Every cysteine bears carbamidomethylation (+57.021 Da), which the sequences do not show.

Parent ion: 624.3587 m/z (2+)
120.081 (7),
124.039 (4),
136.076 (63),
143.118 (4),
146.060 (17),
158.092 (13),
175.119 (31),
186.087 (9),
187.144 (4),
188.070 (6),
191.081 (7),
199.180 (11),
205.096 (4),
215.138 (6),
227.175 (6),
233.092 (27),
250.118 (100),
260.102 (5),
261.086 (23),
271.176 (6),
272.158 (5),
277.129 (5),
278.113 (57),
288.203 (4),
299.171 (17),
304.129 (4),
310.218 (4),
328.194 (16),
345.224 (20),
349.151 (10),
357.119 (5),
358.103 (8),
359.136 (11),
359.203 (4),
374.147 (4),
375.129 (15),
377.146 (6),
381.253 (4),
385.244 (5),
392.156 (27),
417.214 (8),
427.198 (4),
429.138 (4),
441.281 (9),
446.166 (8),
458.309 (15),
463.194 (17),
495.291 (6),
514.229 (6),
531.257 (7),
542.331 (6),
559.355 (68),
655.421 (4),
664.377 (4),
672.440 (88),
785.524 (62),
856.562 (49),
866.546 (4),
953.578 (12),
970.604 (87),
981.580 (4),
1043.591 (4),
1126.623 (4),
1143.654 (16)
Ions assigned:
175.119,y1 +R
288.203,y2 +L
345.224,y3 +G
458.309,y4 +I
559.355,y5 +T
672.440,y6 +I
785.524,y7 +L
856.562,y8 +A
970.604,y9 +N
278.113,b2 +NY
392.156,b3 +N
463.194,b4 +A
158.092,y1-NH3
271.176,y2-NH3
328.194,y3-NH3
441.281,y4-NH3
542.331,y5-NH3
953.578,y9-NH3
260.102,b2-H2O
261.086,b2-NH3
374.147,b3-H2O
375.129,b3-NH3
446.166,b4-NH3
250.118,a2
186.087,int. NA
187.144,int. IT-CO
199.180,int. LI-CO
215.138,int. IT
227.175,int. LI
272.158,int. TIG
299.171,int. NAL
349.151,int. YNA
385.244,int. ITIG
136.076,Y immonium
Peptide call: NYNALITIGLR
Probability correct: 99%
PTMs: none
Chemical formula: C56H94N16O16
Monoisotopic mass: 1246.7034 Da
Precursor mass error: -0.4 ppm
Backbone bonds with an ion: 9 of 10
Precursor neutral mass: 1246.703 Da
Order taken from the database: N1-Y2

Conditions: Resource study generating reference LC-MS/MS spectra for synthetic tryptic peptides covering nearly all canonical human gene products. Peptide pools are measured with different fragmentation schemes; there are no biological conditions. Experimental condition: run type: standard. Fragmented by HCD. Material: synthetic peptides.